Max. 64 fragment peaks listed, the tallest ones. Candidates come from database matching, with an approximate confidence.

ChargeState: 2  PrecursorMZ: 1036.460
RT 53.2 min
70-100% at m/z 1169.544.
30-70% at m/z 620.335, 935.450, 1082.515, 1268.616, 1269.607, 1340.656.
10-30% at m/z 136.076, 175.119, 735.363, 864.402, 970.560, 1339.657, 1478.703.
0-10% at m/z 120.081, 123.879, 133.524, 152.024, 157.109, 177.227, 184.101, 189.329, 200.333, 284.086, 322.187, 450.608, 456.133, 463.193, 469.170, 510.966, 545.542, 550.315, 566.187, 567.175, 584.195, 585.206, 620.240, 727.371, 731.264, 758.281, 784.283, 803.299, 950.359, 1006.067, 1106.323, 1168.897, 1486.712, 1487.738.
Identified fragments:
120.081 immonium F
157.109 y_1-H2O
175.119 y_1
620.335 y_6
735.363 y_7
864.402 y_8
935.450 y_9
1082.515 y_10
1169.544 y_11
1268.616 y_12
1339.657 y_13
1340.656 y_13 M+1
1486.712 y_14
First choice: (ac)-ANDQDFAVSFAEDASSSLR 99%
Mods: acetylation on the N-terminus
Chemical formula: C87H130N24O35
Calculated mass: 2070.9130 Da
Explained intensity: 57%
Bonds covered: 10 of 18
Source protein: Defensin-6 (DEFA6, Q01524)
Observed mass: 2070.905 Da

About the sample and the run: The biological material was derived from Homo sapiens. MS2 fragmentation method: HCD.